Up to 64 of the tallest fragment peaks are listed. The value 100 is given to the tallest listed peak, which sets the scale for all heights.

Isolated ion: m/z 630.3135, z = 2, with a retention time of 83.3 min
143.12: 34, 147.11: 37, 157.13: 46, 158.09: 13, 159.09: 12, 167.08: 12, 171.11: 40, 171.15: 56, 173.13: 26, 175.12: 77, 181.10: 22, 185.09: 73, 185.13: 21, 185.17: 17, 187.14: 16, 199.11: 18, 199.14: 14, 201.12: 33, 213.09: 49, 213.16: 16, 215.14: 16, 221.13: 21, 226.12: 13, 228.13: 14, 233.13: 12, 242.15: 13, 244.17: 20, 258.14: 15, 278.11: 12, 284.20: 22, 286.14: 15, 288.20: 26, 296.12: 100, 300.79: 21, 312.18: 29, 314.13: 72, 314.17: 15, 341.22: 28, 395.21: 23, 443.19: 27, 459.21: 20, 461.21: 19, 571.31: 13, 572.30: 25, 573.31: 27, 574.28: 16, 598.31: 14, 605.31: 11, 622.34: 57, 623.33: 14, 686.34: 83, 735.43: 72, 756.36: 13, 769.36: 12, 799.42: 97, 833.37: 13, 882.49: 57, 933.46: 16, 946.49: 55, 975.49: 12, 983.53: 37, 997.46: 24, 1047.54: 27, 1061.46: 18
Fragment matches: y1-NH3 158.09, internal PT-CO 171.11, y1 175.12, internal PT-H2O 181.10, a2 185.09, internal PT 199.11, b2 213.09, internal LN 228.13, a3 286.14, b3-H2O 296.12, y2 312.18, b3 314.13, internal LNL 341.22, y3-CH4SO 395.21, b4-H2O 443.19, y3 459.21, b4 461.21, y4 572.30, b5 574.28, precursor-CH4SO 2+ 598.31, y5-CH4SO 622.34, y5 686.34, y6-CH4SO 735.43, y6 799.42, y7-CH4SO 882.49, y7 946.49, y8 1047.54
Putative peptide: DPTFLNLM(ox)HR
P(correct): 99%
PTMs: oxidation on M8
Molecular formula: C55H86N16O16S
Error: -0.3 ppm
Backbone bonds with an ion: 8 of 9
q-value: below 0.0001
Protein match: Cytochrome P450 2C11 (Cyp2c11, P08683)
Protein's organism: Rattus norvegicus

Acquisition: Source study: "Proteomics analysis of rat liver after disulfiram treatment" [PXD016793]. Sample from Rattus norvegicus. The sample: strain: Sprague-Dawley; material: liver; treatment: disulfiram; dose: 100 mg/kg body weight; medium: standard diet; time: 12 weeks. Digestion of the proteins employed trypsin. Data were collected with HCD fragmentation on Q Exactive.